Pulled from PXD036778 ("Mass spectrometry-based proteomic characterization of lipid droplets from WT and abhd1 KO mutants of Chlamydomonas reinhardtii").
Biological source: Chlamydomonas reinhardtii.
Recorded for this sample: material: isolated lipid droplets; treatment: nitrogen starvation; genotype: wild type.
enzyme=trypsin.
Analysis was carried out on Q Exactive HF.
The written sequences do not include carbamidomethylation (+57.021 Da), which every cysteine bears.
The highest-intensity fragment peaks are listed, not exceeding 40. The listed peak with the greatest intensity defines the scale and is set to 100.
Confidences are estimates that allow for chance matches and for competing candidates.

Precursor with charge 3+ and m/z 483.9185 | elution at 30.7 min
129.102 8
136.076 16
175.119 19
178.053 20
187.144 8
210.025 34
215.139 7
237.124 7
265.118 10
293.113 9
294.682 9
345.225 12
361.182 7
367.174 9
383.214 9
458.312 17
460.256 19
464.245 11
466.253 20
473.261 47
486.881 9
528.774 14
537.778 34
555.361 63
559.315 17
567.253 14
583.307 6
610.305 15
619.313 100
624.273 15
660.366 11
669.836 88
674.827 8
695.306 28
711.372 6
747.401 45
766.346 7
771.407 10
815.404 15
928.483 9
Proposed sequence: ASHAAEGAAEPLVAR
Estimated probability: 99%
Mods: none
Elemental formula: C61H100N20O21
Calculated monoisotopic mass: 1448.7372 Da
Cleavages seen: 9 of 14
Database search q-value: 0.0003
Protein: Uncharacterized protein (CHLRE_16g691327v5, A0A2K3CWA7)
Organism: Chlamydomonas reinhardtii
Precursor neutral mass: 1448.734 Da
Peak assignments: 175.119 [y1], 345.225 [y3], 367.174 [b4], 458.312 [y4], 555.361 [y5], 567.253 [b6], 624.273 [b7], 695.306 [b8], 766.346 [b9]